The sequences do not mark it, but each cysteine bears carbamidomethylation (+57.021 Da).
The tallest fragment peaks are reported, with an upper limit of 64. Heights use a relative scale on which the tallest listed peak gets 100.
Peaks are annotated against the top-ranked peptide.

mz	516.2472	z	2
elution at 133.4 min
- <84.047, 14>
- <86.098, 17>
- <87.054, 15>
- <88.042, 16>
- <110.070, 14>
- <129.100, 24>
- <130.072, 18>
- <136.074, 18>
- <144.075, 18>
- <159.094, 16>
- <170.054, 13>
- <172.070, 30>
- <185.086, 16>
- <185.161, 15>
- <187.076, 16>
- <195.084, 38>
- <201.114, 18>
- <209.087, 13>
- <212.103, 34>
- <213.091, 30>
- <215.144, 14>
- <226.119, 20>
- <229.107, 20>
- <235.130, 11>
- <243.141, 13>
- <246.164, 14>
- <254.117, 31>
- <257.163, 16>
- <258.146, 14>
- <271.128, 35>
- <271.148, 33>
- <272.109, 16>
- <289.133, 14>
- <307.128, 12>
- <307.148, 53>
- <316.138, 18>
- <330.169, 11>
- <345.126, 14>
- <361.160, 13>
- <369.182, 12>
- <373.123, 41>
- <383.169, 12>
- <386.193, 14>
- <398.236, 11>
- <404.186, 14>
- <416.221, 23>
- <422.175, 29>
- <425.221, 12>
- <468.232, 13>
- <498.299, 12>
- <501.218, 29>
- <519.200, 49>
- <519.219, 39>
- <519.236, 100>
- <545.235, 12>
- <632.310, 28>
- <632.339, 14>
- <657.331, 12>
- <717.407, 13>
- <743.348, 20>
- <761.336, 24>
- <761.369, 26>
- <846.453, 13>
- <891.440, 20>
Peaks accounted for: y2 at 307.148, PDC internal at 373.123, y4 at 519.219, b3 at 271.148, b3-17 at 254.117, b2 at 172.070, y3 at 422.175, y4-18 at 501.218, y5 at 632.310, y1-18 at 129.100, y6 at 761.336, y6-18 at 743.348, a2 at 144.075, immonium L/I at 86.098, immonium D at 88.042, a1 at 87.054, immonium E-18 at 84.047, y2-18 at 289.133, a3 at 243.141, b4-17 at 383.169
Suggested sequence: NGVEIPDCK
P(correct): 99%
Mods: only the fixed ones
Mass error: +4.4 ppm
Matched intensity: 37%
Bonds covered: 6 of 8
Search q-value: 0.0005
Order not shown by the fragments: N1-G2, C8-K9

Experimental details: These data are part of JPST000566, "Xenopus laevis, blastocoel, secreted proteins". Derived from Xenopus laevis. Digestion protease: trypsin.